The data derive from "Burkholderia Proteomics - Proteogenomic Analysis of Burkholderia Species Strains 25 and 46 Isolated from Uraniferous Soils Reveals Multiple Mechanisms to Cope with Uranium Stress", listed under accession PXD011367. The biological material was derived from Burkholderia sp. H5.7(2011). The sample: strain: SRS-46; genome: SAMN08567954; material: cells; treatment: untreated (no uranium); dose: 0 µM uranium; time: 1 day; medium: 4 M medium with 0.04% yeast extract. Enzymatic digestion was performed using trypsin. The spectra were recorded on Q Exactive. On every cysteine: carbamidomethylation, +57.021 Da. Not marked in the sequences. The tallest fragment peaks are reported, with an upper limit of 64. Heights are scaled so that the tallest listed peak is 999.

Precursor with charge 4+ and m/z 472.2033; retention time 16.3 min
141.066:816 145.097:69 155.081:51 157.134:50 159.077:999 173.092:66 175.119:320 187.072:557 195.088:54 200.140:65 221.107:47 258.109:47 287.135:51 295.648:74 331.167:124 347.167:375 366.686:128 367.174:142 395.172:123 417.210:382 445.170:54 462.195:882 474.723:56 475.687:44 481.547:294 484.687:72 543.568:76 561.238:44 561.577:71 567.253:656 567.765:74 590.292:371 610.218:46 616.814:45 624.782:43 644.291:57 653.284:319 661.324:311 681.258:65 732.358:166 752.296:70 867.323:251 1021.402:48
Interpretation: GEAGEHGDGGADTAAKN[Deamidated]GDR
Chance of being right: 0.99
Modified residues: deamidation on N17
Elemental formula: C72H112N26O34
Mass error: +0.4 ppm
Intensity explained: 71%
Bonds covered: 14 of 19
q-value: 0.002
Order not shown by the fragments: G1-E2, G4-E5, D8-G10, G18-D19
Fragment assignments: [(175.119, "y1"), (347.167, "y3"), (462.195, "y4"), (590.292, "y5"), (295.648, "y5(2+)"), (661.324, "y6"), (331.167, "y6(2+)"), (732.358, "y7"), (366.686, "y7(2+)"), (417.210, "y8(2+)"), (474.723, "y9(2+)"), (624.782, "y13(2+)"), (653.284, "y14(2+)"), (481.547, "y15(3+)"), (543.568, "y17(3+)"), (187.072, "b2"), (258.109, "b3"), (867.323, "b10"), (445.170, "y4-NH3"), (287.135, "y5-NH3(2+)"), (159.077, "a2"), (145.097, "int TA-CO"), (155.081, "int TA-H2O"), (173.092, "int TA"), (195.088, "int HG"), (200.140, "int AK")]